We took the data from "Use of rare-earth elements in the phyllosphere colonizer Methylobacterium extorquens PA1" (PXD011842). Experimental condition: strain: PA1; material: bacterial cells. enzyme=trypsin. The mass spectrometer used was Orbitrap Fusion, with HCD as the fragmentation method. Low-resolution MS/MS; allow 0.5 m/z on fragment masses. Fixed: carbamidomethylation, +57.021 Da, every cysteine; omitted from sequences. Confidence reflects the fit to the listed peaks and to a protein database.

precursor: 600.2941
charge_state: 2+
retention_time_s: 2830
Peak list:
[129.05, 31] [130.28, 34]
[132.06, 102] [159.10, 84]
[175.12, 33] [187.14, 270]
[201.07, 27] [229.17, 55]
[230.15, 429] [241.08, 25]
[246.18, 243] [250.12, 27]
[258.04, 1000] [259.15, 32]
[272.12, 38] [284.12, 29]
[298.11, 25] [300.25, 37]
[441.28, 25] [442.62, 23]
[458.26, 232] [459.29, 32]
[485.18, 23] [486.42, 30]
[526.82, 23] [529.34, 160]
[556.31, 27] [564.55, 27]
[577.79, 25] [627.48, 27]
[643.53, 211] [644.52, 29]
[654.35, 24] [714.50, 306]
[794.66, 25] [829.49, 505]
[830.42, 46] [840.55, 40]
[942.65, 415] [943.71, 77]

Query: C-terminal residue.
Arginine [R].

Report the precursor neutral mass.
1198.574 Da [(m/z − 1.00728) × 2].

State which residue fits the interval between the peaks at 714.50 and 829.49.
It works out to 114.99, which fits aspartate (D) (residue mass 115.03).

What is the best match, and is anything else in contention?
AWIDANAPDAR [99%]

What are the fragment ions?
175.12 -> y1, 246.18 -> y2, 458.26 -> y4, 529.34 -> y5, 643.53 -> y6, 714.50 -> y7, 829.49 -> y8, 942.65 -> y9, 258.04 -> b2, 486.42 -> b4, 229.17 -> y2-NH3, 441.28 -> y4-NH3, 654.35 -> b6-NH3, 230.15 -> a2, 159.10 -> W immonium, 459.29 -> y4+i, 644.52 -> y6+i, 830.42 -> y8+i, 943.71 -> y9+i

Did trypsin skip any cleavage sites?
Missed cleavages: none.

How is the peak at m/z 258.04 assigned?
It is b2 at m/z 258.04: the first 2 residues (AW), charge 1+.